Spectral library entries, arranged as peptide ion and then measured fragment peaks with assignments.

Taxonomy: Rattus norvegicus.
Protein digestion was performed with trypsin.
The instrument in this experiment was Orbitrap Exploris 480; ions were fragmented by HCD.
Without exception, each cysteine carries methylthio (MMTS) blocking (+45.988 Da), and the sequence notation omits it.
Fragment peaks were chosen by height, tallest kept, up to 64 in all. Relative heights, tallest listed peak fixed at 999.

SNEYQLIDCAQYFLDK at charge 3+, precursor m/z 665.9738
110.07; 140 / 120.08; 925 (imm(F)) / 122.01; 230 / 129.10; 163 (y1-H2O) / 136.08; 999 (imm(Y)) / 142.12; 160 / 147.11; 279 (y1) / 159.09; 122 / 175.12; 247 / 182.08; 112
187.14; 472 / 197.13; 112 / 199.18; 172 / 201.12; 203 / 202.08; 204 (b2) / 214.09; 102 / 215.14; 431 / 229.12; 247 / 235.11; 158 / 235.14; 231
237.12; 106 / 243.14; 141 / 261.16; 102 / 262.14; 205 (y2) / 263.10; 190 / 265.12; 147 / 292.13; 118 / 331.12; 193 (b3) / 360.19; 105 / 375.22; 113 (y3)
376.19; 210 (FLD internal) / 378.17; 125 / 428.29; 194 / 440.24; 136 / 453.24; 117 / 475.26; 145 / 522.30; 200 (y4) / 534.26; 124 (EYQL internal) / 555.26; 216 / 622.24; 179 (b5)
638.33; 147 / 668.35; 278 / 685.36; 302 (y5) / 717.33; 115 (b6-H2O) / 718.33; 147 / 735.33; 295 (b6) / 736.35; 121 / 739.37; 248 / 760.40; 117 / 767.41; 231
785.37; 147 / 796.39; 116 (y6-NH3) / 813.41; 203 (y6) / 852.45; 178 / 882.44; 292 / 884.45; 196 (y7) / 954.51; 169 / 1027.52; 119 / 1033.46; 170 (y8) / 1045.51; 730
1089.59; 98 / 1144.57; 443 / 1148.48; 438 (y9) / 1257.67; 149
Reliability: 90%

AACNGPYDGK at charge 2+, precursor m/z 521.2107
110.07; 341 / 115.09; 999 (a2) / 120.08; 364 / 122.01; 401 / 129.10; 384 (y1-H2O) / 130.09; 116 (y1-NH3) / 136.08; 453 (imm(Y)) / 143.08; 773 (b2) / 147.11; 207 (y1) / 166.06; 286
175.12; 192 / 177.10; 183 / 186.12; 167 (y2-H2O) / 192.10; 65 / 193.05; 117 / 201.12; 73 / 204.13; 321 (y2) / 209.14; 113 / 212.10; 67 / 220.11; 166
237.13; 443 / 244.17; 80 / 247.06; 91 / 247.11; 103 / 261.16; 77 / 264.05; 108 (CN internal) / 265.12; 147 / 271.14; 120 / 315.68; 81 / 319.16; 286 (y3)
356.14; 97 / 376.15; 89 (PYD internal) / 389.22; 123 / 398.22; 67 / 398.68; 162 / 433.17; 113 (GPYD internal) / 458.24; 69 / 484.25; 103 / 541.27; 189 / 579.28; 391 (y5)
630.36; 340 / 636.30; 735 (y6) / 672.31; 186 / 694.25; 146 / 711.27; 442 / 715.29; 66 / 733.31; 186 (y7-NH3) / 741.45; 252 / 750.34; 499 (y7) / 755.32; 66
771.38; 156 / 777.42; 152 / 796.36; 89 / 805.45; 472 / 806.33; 80 / 806.49; 72 / 807.33; 240 / 824.35; 625 / 828.44; 94 / 837.35; 71
882.30; 233 (y8-NH3) / 883.32; 90 / 899.34; 765 (y8) / 970.38; 121 (y9)
Reliability: 99%

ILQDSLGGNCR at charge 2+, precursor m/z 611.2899
110.07; 181 / 120.08; 105 / 129.10; 108 / 130.09; 82 / 136.08; 80 / 147.11; 143 / 157.13; 290 / 159.09; 89 / 175.12; 117 (y1) / 185.09; 158
185.13; 146 / 185.16; 444 / 187.14; 441 / 195.08; 65 / 199.18; 999 (a2) / 213.09; 307 / 213.16; 113 / 215.14; 228 / 227.18; 405 (b2) / 242.15; 130 (LQ internal)
244.09; 107 (QD internal) / 324.12; 91 (y2) / 328.22; 69 / 333.19; 132 / 342.13; 135 / 411.15; 155 / 448.21; 134 / 480.18; 80 / 481.19; 115 / 489.20; 310 (y9-H2O++)
495.18; 126 (y4) / 498.19; 132 / 552.20; 671 (y5) / 561.31; 109 / 575.24; 134 / 583.27; 103 / 592.22; 70 / 593.27; 140 / 609.24; 116 / 647.34; 241
665.29; 224 (y6) / 722.33; 195 / 752.31; 444 (y7) / 760.42; 144 / 764.30; 67 / 782.32; 153 / 793.37; 152 / 823.38; 83 / 867.34; 773 (y8) / 880.40; 256
894.42; 119 / 907.45; 69 / 922.44; 83 / 932.46; 148 / 943.51; 75 / 977.38; 87 / 978.38; 222 (y9-NH3) / 990.38; 91 / 995.40; 822 (y9) / 996.43; 529
1007.49; 165 / 1008.39; 477 / 1036.51; 97 / 1108.48; 174 (y10)
Reliability: 99%

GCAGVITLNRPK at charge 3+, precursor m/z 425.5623
110.07; 33 / 120.08; 61 / 122.01; 78 / 129.07; 33 (AG internal) / 129.10; 180 (y1-H2O) / 131.03; 687 / 136.08; 27 / 145.04; 26 / 147.11; 27 (y1) / 157.10; 58 (GV internal)
159.02; 53 / 173.13; 50 / 175.12; 25 / 179.03; 633 (a2) / 180.03; 40 (a2 isotope) / 181.03; 44 / 183.11; 42 / 185.17; 74 (VI-CO internal) / 187.14; 74 (IT-CO internal) / 193.05; 61 (CA-CO internal)
197.13; 26 (IT-H2O internal) / 198.09; 65 / 200.14; 34 (LN-CO internal) / 207.03; 309 (b2) / 213.16; 27 (VI internal) / 215.14; 85 (IT internal) / 221.04; 22 (CA internal) / 228.13; 304 (LN internal) / 244.17; 63 (y2) / 270.18; 54 (GVI internal)
278.06; 49 (b3) / 313.22; 56 / 314.20; 33 (y5++) / 329.18; 21 (TLN internal) / 335.08; 26 (b4) / 341.22; 26 (AGVI internal) / 353.22; 33 / 360.22; 29 / 364.72; 151 (y6++) / 371.23; 27 (GVIT internal)
386.22; 21 / 400.27; 37 (y3) / 412.26; 23 (y7-H2O++) / 421.27; 314 (y7++) / 470.80; 77 (y8++) / 485.28; 28 (TLNR internal) / 490.30; 26 (y9-H2O++) / 497.28; 42 (y4-NH3) / 499.31; 288 (y9++) / 514.31; 343 (y4)
534.83; 267 (y10++) / 561.84; 26 / 598.37; 21 / 600.35; 46 / 610.37; 31 (y5-NH3) / 627.39; 416 (y5) / 710.43; 25 (y6-H2O) / 711.42; 78 (y6-NH3) / 712.43; 32 / 728.44; 999 (y6)
823.51; 23 (y7-H2O) / 824.50; 26 (y7-NH3) / 825.50; 33 / 841.53; 378 (y7)
Reliability: 99%

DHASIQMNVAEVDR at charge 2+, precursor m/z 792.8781
110.07; 23 (imm(H)) / 166.06; 26 / 175.12; 170 (y1) / 208.07; 16 / 209.10; 29 (HA internal) / 225.10; 103 (a2) / 235.08; 38 (b2-H2O) / 236.07; 71 / 253.09; 999 (b2) / 273.12; 18 (y2-NH3)
290.14; 36 (y2) / 296.13; 18 (a3) / 306.12; 78 (b3-H2O) / 324.13; 551 (b3) / 375.14; 20 / 389.21; 75 (y3) / 393.15; 205 (b4-H2O) / 394.15; 21 / 411.16; 272 (b4) / 478.24; 25
488.22; 28 / 496.25; 41 (a5) / 506.24; 222 (b5-H2O) / 518.26; 49 (y4) / 524.25; 83 (b5) / 541.27; 19 / 581.27; 26 / 589.29; 117 (y5) / 652.30; 135 (b6) / 688.36; 56 (y6)
694.35; 47 / 726.35; 30 (y13-H2O++) / 726.85; 34 (y13-NH3++) / 735.36; 129 (y13++) / 766.35; 15 / 774.86; 36 / 775.36; 111 / 783.35; 54 (b7) / 783.87; 214 (precursor-H2O++) / 784.36; 256 (precursor-NH3++)
802.40; 161 (y7) / 897.38; 32 (b8) / 933.44; 296 (y8) / 978.45; 16 (b9-H2O) / 996.46; 68 (b9) / 1043.49; 32 (y9-H2O) / 1044.48; 78 (y9-NH3) / 1061.51; 577 (y9) / 1067.48; 25 (b10) / 1071.48; 14
1072.47; 15 / 1174.59; 275 (y10) / 1196.53; 19 (b11) / 1197.52; 19 / 1243.61; 22 (y11-H2O) / 1244.60; 37 (y11-NH3) / 1261.62; 622 (y11) / 1295.59; 18 / 1314.64; 25 (y12-H2O) / 1315.62; 21 (y12-NH3)
1316.65; 21 / 1332.66; 578 (y12) / 1410.60; 22 / 1411.65; 17
Reliability: 99%